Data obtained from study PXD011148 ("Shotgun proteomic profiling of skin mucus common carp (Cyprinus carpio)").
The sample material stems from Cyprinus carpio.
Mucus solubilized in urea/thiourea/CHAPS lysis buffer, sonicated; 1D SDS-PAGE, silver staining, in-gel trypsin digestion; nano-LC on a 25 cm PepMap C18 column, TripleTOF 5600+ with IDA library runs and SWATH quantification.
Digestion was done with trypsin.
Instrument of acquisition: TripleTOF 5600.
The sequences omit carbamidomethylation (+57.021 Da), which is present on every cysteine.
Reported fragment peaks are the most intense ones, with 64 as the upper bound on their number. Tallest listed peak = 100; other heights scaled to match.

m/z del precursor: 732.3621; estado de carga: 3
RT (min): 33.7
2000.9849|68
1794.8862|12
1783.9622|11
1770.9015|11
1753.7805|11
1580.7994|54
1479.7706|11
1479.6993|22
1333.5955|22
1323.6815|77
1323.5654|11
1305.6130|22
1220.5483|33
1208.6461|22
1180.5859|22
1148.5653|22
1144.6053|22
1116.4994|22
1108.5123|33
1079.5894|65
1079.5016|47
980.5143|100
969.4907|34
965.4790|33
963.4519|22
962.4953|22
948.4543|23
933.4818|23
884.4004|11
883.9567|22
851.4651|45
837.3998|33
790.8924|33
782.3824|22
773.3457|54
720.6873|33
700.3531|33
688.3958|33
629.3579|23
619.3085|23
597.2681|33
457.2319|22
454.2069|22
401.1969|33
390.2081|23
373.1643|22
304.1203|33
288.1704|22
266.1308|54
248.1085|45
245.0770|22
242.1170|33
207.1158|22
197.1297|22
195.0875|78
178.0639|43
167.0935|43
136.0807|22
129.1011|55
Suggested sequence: GHAYSVTGVDEVEYRGNLTK (99%)
Modifications: none
Formula: C95H147N27O33
Calculated monoisotopic mass: 2194.0655 Da
Mass error: -0.5 ppm
Observed mass: 2194.064 Da
Stretches of unproven order: G1-H2, S5-V6, V9-D10, Y14-K20
Annotated peaks: 129.1011 [y1-H2O+]; 167.0935 [a2+]; 195.0875 [b2+]; 597.2681 [b6-H2O+]; 773.3457 [b8+]; 782.3824 [y14-NH3++]; 790.8924 [y14++]; 851.4651 [y7+]; 883.9567 [y16++]; 962.4953 [y8-H2O+]; 965.4790 [y17++]; 980.5143 [y8+]; 1079.5894 [y9+]; 1116.4994 [b11+]; 1208.6461 [y10+]; 1479.7706 [y13+]; 1580.7994 [y14+]; 2000.9849 [y18+]